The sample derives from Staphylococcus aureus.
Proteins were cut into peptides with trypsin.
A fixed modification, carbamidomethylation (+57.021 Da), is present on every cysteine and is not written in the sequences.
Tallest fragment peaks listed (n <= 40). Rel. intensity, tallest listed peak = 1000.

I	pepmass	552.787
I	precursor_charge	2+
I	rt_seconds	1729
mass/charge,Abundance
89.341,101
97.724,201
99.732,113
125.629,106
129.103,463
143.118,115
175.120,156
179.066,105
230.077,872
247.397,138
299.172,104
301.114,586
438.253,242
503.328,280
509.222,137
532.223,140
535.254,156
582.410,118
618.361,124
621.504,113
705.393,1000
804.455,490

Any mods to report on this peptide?
No reportable modification.

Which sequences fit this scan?
DNAVSDKTVR
How sure: 99%

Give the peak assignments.
175.120 is y(1)+; 230.077 is b(2)+; 301.114 is b(3)+; 438.253 is y(8)++; 503.328 is y(4)+; 618.361 is y(5)+; 705.393 is y(6)+; 804.455 is y(7)+

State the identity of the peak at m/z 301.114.
m/z 301.114 = b(3)+; the first 3 residues (DNA), charge 1+.

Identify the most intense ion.
At m/z 705.393 the ion is y(6)+, which denotes the last 6 residues (SDKTVR), charge 1+.

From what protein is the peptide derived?
Metal-staphylopine-binding protein CntA (cntA, A0A0H3JTL0), residues 290 to 299.

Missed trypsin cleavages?
Cleavage did not occur after K7; the total is 1.